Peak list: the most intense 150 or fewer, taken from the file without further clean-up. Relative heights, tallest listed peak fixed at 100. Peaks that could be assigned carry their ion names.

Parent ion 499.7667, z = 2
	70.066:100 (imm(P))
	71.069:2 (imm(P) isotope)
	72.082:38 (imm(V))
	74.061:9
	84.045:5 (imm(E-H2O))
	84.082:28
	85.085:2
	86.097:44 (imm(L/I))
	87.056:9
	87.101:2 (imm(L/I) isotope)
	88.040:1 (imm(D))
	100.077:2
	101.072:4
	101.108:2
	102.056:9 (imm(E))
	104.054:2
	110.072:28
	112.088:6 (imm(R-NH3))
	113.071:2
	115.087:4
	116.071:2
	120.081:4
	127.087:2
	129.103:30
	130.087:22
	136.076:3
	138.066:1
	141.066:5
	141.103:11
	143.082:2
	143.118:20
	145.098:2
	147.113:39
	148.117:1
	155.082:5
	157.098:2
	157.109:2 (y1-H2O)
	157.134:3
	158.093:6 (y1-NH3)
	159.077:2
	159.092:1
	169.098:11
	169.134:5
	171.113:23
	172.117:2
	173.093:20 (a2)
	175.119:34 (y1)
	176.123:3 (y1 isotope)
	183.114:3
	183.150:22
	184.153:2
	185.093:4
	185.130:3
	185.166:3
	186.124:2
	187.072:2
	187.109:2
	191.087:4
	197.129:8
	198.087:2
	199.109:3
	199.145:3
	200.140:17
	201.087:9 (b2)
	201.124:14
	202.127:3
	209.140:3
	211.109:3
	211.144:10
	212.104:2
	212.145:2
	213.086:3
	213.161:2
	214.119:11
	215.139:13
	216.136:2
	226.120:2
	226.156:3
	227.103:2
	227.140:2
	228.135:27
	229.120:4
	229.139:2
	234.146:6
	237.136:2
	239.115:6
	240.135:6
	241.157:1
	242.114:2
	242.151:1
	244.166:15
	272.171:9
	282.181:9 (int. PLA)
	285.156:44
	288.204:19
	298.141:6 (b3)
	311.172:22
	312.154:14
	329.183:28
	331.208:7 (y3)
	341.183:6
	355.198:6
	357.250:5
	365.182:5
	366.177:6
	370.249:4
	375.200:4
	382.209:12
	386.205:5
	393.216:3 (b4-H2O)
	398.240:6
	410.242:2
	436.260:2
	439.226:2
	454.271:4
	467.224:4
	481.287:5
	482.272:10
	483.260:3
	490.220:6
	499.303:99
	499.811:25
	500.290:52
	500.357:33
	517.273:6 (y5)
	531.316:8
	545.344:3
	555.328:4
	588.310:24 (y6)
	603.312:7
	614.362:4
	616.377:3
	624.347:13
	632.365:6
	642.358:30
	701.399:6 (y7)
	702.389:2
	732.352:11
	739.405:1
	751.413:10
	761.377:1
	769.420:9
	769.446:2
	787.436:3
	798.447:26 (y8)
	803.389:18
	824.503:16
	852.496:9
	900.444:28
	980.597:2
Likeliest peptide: AEPLAADGVR
Match probability: 99%
Could also be: none
Modified residues: none; Formula: C42H71N13O15; Error: -0.4 ppm; Species: Streptomyces rimosus; Residues the ladder does not order: A1-E2, A6-D7, G8-V9

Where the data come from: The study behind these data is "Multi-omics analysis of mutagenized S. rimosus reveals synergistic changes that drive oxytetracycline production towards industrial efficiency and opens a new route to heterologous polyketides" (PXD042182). The sample under study is from Streptomyces rimosus subsp. rimosus. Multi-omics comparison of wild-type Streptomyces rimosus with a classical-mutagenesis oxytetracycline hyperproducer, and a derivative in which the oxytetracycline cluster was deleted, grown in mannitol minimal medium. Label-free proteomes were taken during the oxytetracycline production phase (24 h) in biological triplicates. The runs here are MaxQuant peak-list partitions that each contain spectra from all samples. The proteins were cleaved with trypsin. Acquisition was done on Q Exactive HF. Multiply charged fragments may be listed at their singly charged m/z, since the data were charge-deconvoluted.